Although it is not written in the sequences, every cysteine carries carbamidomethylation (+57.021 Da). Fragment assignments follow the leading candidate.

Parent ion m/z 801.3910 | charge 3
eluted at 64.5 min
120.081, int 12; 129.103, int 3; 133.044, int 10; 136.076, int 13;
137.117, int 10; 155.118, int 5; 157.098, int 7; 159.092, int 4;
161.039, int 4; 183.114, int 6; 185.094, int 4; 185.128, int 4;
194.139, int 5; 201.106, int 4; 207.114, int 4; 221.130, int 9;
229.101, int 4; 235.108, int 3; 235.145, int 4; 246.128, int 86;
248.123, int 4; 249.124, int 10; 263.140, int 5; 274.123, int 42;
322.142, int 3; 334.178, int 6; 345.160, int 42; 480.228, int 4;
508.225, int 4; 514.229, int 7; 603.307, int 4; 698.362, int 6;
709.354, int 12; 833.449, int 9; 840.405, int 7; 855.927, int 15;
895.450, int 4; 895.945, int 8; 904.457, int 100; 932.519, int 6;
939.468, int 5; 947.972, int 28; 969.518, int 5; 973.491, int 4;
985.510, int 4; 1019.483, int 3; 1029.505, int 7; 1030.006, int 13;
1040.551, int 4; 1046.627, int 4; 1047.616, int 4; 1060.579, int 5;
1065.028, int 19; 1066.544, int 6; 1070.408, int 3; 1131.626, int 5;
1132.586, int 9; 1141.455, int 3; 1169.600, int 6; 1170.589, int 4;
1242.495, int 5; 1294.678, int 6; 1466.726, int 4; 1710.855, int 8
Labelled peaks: {"imm F": 120.08, "y1-H2O": 129.10, "a1": 133.04, "imm Y": 136.08, "SP-CO internal": 157.10, "SP internal": 185.09, "IA internal": 185.13, "AY-CO internal": 207.11, "AY internal": 235.11, "a2": 246.13, "b2": 274.12, "AYS internal": 322.14, "b3": 345.16, "a4": 480.23, "b4": 508.23, "PPFGD internal": 514.23, "y7": 833.45, "y15++": 855.93, "y16-H2O++": 895.45, "y16-NH3++": 895.95, "y16++": 904.46, "y8": 932.52, "y17++": 947.97, "y18++": 1029.51, "y18++ iso1": 1030.01, "y9": 1060.58, "y19++": 1065.03, "y10": 1131.63, "y11": 1294.68, "y13": 1466.73, "y15": 1710.86}
Putative IDs: {"CIAYSPPFGDYAQVSSLRNEK": "99%"}
PTMs: only the fixed ones
Elemental formula: C106H160N28O34S
Theoretical neutral mass: 2401.1372 Da
Mass error: +5.8 ppm
Protein's organism: Homo sapiens
Observed mass: 2401.151 Da

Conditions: The material is from Homo sapiens. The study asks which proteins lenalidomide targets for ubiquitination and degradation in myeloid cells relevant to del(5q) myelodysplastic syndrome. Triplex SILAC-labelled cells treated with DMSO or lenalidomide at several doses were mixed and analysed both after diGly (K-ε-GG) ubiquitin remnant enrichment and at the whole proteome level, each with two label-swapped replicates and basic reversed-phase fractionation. Experimental condition: extract: whole proteome; method: triplex SILAC (light/medium/heavy), basic reversed-phase fractionation, Q Exactive; silac mix: light DMSO, medium lenalidomide 1 uM, heavy lenalidomide 10 uM; fraction: 14. Peptides were produced with trypsin as the protease. Dissociation method: HCD.